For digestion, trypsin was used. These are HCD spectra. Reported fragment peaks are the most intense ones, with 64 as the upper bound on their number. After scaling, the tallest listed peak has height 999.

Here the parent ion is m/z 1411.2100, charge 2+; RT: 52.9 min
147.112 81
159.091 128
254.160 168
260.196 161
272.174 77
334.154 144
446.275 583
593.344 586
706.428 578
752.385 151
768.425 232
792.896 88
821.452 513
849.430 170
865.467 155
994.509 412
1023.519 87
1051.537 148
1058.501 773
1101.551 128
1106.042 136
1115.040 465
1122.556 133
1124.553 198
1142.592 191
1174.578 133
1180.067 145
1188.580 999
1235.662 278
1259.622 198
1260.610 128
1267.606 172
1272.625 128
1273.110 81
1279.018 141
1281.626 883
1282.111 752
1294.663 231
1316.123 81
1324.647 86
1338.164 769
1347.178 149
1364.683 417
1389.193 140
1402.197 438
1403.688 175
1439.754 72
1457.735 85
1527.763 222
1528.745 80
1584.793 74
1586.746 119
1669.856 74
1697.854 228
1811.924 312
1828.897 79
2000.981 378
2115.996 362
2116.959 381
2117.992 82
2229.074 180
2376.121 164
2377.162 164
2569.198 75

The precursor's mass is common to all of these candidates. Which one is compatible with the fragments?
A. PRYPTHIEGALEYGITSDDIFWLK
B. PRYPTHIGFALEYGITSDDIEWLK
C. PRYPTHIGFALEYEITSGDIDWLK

Final answer: A, PRYPTHIEGALEYGITSDDIFWLK. Count the b and y ions that match: 33 for A, 10 for B and 10 for C.

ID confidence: 99%
Peak identities:
| m/z | ion |
|---|---|
| 147.112 | y1 |
| 159.091 | immonium W |
| 254.160 | b2 |
| 260.196 | y2 |
| 334.154 | int FW |
| 446.275 | y3 |
| 593.344 | y4 |
| 706.428 | y5 |
| 752.385 | b6 |
| 792.896 | b14(2+) |
| 821.452 | y6 |
| 849.430 | b15(2+) |
| 865.467 | b7 |
| 994.509 | b8 |
| 1023.519 | y8 |
| 1051.537 | b9 |
| 1058.501 | b19(2+) |
| 1106.042 | b20-H2O(2+) |
| 1115.040 | b20(2+) |
| 1122.556 | b10 |
| 1124.553 | y9 |
| 1180.067 | b21-NH3(2+) |
| 1188.580 | b21(2+) |
| 1235.662 | b11 |
| 1272.625 | b22-H2O(2+) |
| 1273.110 | b22-NH3(2+) |
| 1281.626 | b22(2+) |
| 1294.663 | y11 |
| 1338.164 | b23(2+) |
| 1364.683 | b12 |
| 1402.197 | prec-H2O(2+) |
| 1457.735 | y12 |
| 1527.763 | b13 |
| 1584.793 | b14 |
| 1586.746 | y13 |
| 1669.856 | a15 |
| 1697.854 | b15 |
| 2000.981 | b18 |
| 2115.996 | b19 |
| 2229.074 | b20 |
| 2376.121 | b21 |